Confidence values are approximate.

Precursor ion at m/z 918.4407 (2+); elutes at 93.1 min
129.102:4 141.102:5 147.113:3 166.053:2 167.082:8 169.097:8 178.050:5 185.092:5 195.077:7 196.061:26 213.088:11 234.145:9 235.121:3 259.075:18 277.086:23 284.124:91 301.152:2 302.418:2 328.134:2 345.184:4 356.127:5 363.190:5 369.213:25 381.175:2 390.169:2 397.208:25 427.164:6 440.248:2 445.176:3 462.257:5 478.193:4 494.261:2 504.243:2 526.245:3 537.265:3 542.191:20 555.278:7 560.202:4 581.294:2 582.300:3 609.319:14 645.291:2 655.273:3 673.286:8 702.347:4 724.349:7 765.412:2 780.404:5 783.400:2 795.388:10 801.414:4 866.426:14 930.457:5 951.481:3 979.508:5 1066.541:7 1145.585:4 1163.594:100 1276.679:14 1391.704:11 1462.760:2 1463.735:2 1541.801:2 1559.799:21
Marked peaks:
ion	m/z
y1	147.113
y2	234.145
y3	363.190
y4	462.257
y5	609.319
y6	724.349
y7	795.388
y8	866.426
y9	979.508
y10	1066.541
y11	1163.594
y11^2+	582.300
y12	1276.679
y13	1391.704
y15	1559.799
y15^2+	780.404
b2	277.086
b4	445.176
b5	560.202
b6	673.286
y1-18	129.102
y11-18	1145.585
y15-18	1541.801
b2-64	213.088
b2-18	259.075
b3-18	356.127
b4-64	381.175
b4-18	427.164
b5-18	542.191
b6-18	655.273
a6	645.291
int(PA-28)	141.102
int(PS-18)	167.082
int(PA)	169.097
int(PS)	185.092
int(PAD)	284.124
int(PSLA)	369.213
int(PADL)	397.208
int(PSLAA)	440.248
int(PADLP)	494.261
int(PSLAAD)	555.278
int(PADLPS)	581.294
Plausible peptides:
  EM[+15.9949]PADLPSLAADFVESK, 99%
Calculated monoisotopic mass: 1834.8659 Da | Precursor error: +0.5 ppm | Termini: one end was not made by the enzyme | Residues whose order the peaks leave open: E1-M2, P3-A4

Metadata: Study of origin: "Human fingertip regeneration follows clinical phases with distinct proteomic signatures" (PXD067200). The sample originates from Homo sapiens. Sample details: material: wound fluid; clinical group: fingertip amputation wound; treatment: silicone finger cap. Proteolysis was carried out with trypsin. Instrument used: Q Exactive HF.